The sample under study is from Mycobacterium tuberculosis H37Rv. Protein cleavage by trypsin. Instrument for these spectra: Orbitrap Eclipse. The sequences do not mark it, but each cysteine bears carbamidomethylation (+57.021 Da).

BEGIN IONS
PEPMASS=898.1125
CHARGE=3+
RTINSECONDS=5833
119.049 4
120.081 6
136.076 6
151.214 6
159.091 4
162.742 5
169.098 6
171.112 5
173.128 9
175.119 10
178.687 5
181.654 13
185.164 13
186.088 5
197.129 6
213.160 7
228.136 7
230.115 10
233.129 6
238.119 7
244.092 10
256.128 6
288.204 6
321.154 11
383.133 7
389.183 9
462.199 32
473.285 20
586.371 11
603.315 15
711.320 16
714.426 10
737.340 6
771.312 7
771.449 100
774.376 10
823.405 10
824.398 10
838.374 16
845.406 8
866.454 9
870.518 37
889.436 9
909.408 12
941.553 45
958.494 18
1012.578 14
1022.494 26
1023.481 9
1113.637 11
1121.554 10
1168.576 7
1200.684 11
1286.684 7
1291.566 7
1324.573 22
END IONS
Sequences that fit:
1. VIDQFGYGDDVDPASTAAVGQLGQLR [very strong, 99%]
Explained intensity: 54% | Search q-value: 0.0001 | Observed mass: 2691.316 Da
Interpreted peaks: immonium F (120.081) | immonium Y (136.076) | internal-PA (169.098) | internal-AV (171.112) | y1 (175.119) | a2 (185.164) | internal-GQ (186.088) | b2 (213.160) | internal-AVG (228.136) | internal-PAS-H2O (238.119) | internal-DQ (244.092) | internal-PAS (256.128) | y2 (288.204) | y4 (473.285) | y5 (586.371) | b5 (603.315) | y6 (714.426) | y7 (771.449) | b7 (823.405) | y8 (870.518) | y9 (941.553) | y11 (1113.637) | y12 (1200.684) | b12 (1324.573)